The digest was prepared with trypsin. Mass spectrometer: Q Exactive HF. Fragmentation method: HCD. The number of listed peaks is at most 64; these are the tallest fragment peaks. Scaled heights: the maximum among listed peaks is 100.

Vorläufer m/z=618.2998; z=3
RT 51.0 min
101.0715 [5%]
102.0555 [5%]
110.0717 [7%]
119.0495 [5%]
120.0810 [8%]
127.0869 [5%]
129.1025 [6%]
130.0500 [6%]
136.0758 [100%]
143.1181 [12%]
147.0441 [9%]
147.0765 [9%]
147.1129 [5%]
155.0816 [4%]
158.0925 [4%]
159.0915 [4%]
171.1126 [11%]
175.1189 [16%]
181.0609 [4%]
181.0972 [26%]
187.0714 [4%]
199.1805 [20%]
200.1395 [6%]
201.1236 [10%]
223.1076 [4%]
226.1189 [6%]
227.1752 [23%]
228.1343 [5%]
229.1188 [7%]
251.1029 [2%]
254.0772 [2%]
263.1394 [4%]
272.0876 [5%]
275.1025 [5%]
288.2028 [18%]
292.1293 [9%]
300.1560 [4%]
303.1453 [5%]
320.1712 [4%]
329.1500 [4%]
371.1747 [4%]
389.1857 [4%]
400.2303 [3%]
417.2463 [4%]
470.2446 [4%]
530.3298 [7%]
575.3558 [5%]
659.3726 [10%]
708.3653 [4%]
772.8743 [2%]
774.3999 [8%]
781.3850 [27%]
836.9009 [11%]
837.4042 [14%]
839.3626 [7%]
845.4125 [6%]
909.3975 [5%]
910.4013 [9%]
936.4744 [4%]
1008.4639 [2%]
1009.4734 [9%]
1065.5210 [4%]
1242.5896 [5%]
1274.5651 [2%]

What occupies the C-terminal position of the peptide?
Arginine, symbol R.

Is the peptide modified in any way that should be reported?
No modifications to list.

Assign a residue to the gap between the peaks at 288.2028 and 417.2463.
Gap: 129.0435 | Match: glutamate (E) | Residue mass: 129.0426

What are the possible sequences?
YQYRPQNEDELELR [near certain]

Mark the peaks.
136.0758 = Imm-Y | 781.3850 = y12 2+ | 288.2028 = y2 | 175.1189 = y1 | 837.4042 = y13-NH3 2+ iso1 | 836.9009 = y13-NH3 2+ | 659.3726 = y5 | 292.1293 = b2 | 774.3999 = y6 | 530.3298 = y4 | 845.4125 = y13 2+ | 226.1189 = PQ internal | 275.1025 = b2-NH3 | 102.0555 = Imm-E | 1242.5896 = y10 | 101.0715 = Imm-Q | 320.1712 = YR internal | 417.2463 = y3 | 158.0925 = y1-NH3 | 772.8743 = y12-NH3 2+

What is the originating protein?
Vinexin (SORBS3, O60504), residues 621 to 634.

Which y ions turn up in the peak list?
y1, y2, y3, y4, y5, y6, y10, y12 and y13.